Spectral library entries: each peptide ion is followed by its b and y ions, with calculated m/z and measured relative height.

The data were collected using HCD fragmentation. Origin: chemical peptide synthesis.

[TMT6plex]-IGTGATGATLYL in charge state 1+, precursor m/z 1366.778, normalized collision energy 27
343.254 | 210 b1
400.276 | 60 b2
501.323 | 170 b3
558.345 | 110 b4
629.382 | 340 b5
730.430 | 390 b6
738.403 | 20 y7
787.451 | 190 b7
858.488 | 639 b8
866.462 | 10 y9
959.536 | 719 b9
1024.531 | 130 y11
1072.620 | 999 b10
1235.683 | 979 b11

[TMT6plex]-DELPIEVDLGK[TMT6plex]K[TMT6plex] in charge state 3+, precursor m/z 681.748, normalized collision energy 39
345.197 | 230 b1
367.270 | 30 y2(2+)
376.276 | 160 y1
395.781 | 120 y3(2+)
452.323 | 999 y4(2+)
474.240 | 589 b2
509.837 | 80 y5(2+)
559.371 | 160 y6(2+)
587.324 | 609 b3
623.892 | 80 y7(2+)
680.434 | 30 y8(2+)
684.377 | 60 b4
728.961 | 490 y9(2+)
733.534 | 30 y2
785.503 | 90 y10(2+)
790.555 | 130 y3
797.461 | 110 b5
834.485 | 40 b11(2+)
850.024 | 50 y11(2+)
903.639 | 70 y4
926.503 | 130 b6
1018.666 | 80 y5
1025.572 | 20 b7
1117.734 | 30 y6
1140.599 | 130 b8
1246.777 | 30 y7
1253.683 | 10 b9
1359.861 | 10 y8
1456.914 | 30 y9

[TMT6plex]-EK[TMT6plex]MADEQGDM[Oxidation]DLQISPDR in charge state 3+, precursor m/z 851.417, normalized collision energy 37
175.119 | 385 y1
358.739 | 60 b2(2+)
359.213 | 72 b1
387.199 | 144 y3
424.259 | 84 b3(2+)
459.778 | 108 b4(2+)
474.231 | 229 y4
517.291 | 999 b5(2+)
581.813 | 241 b6(2+)
587.315 | 120 y5
645.842 | 229 b7(2+)
674.353 | 108 b8(2+)
715.373 | 120 y6
731.866 | 445 b9(2+)
828.457 | 361 y7
847.511 | 24 b3
862.897 | 156 b11(2+)
919.439 | 24 b12(2+)
943.484 | 84 y8
983.469 | 24 b13(2+)
1033.575 | 72 b5
1090.520 | 24 y9
1162.618 | 48 b6
1262.568 | 24 y11

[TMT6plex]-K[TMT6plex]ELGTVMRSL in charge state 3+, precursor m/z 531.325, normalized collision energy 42
132.102 | 160 y1
219.134 | 130 y2
294.218 | 120 b1(2+)
358.739 | 430 b2(2+)
375.235 | 40 y3
415.281 | 140 b3(2+)
443.792 | 200 b4(2+)
494.316 | 999 b5(2+)
506.276 | 80 y4
543.850 | 609 b6(2+)
605.344 | 70 y5
609.370 | 200 b7(2+)
706.392 | 60 y6
716.471 | 30 b2
763.413 | 240 y7
876.497 | 150 y8
987.624 | 40 b5
1005.540 | 100 y9

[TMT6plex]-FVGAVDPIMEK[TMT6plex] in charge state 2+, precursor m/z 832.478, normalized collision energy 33
376.276 | 320 y1
377.239 | 320 b1
476.307 | 200 b2
505.318 | 140 y2
533.328 | 100 b3
604.366 | 230 b4
636.359 | 170 y3
703.434 | 190 b5
749.443 | 20 y4
818.461 | 859 b6
846.496 | 999 y5
961.523 | 170 y6
1028.598 | 80 b8
1060.591 | 80 y7
1131.628 | 50 y8
1188.650 | 200 y9
1287.718 | 140 y10

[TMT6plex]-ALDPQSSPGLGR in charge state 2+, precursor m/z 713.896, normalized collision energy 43
175.119 | 270 y1
232.140 | 50 y2
301.207 | 380 b1
345.224 | 10 y3
402.246 | 20 y4
414.291 | 170 b2
499.299 | 180 y5
529.318 | 859 b3
586.331 | 50 y6
626.371 | 30 b4
673.363 | 60 y7
754.430 | 50 b5
801.421 | 20 y8
841.462 | 20 b6
898.474 | 999 y9
928.494 | 20 b7
1013.501 | 20 y10

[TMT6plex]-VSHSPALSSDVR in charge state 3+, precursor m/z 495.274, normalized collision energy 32
175.119 | 90 y1
274.187 | 999 y2
277.168 | 410 b3(2+)
320.684 | 410 b4(2+)
329.239 | 70 b1
369.211 | 130 b5(2+)
389.214 | 20 y3
404.729 | 380 b6(2+)
416.271 | 190 b2
422.730 | 290 y8(2+)
461.271 | 60 b7(2+)
466.246 | 20 y9(2+)
476.246 | 70 y4
504.787 | 20 b8(2+)
553.330 | 310 b3
563.278 | 410 y5
605.817 | 90 b10(2+)
640.362 | 450 b4
676.362 | 420 y6
747.400 | 340 y7
808.451 | 20 b6
844.452 | 480 y8
931.484 | 50 y9

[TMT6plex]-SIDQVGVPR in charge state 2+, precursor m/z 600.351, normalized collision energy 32
175.119 | 171 y1
272.172 | 292 y2
317.202 | 195 b1
371.240 | 49 y3
428.262 | 97 y4
430.286 | 97 b2
527.330 | 73 y5
545.313 | 975 b3
655.389 | 999 y6
673.372 | 414 b4
770.416 | 171 y7
772.440 | 195 b5
829.462 | 804 b6
883.500 | 171 y8
928.530 | 536 b7

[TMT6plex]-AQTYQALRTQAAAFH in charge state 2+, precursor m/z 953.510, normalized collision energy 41
156.077 | 999 y1
301.207 | 370 b1
303.145 | 180 y2
374.182 | 70 y3
429.266 | 270 b2
445.219 | 50 y4
516.257 | 30 y5
530.314 | 200 b3
581.333 | 40 b8(2+)
693.377 | 180 b4
695.886 | 60 b10(2+)
731.404 | 100 b11(2+)
766.923 | 100 b12(2+)
802.441 | 60 b13(2+)
821.435 | 230 b5
892.473 | 230 b6
1005.557 | 110 b7
1014.548 | 20 y9
1085.585 | 30 y10
1376.707 | 20 y12
1750.944 | 20 b14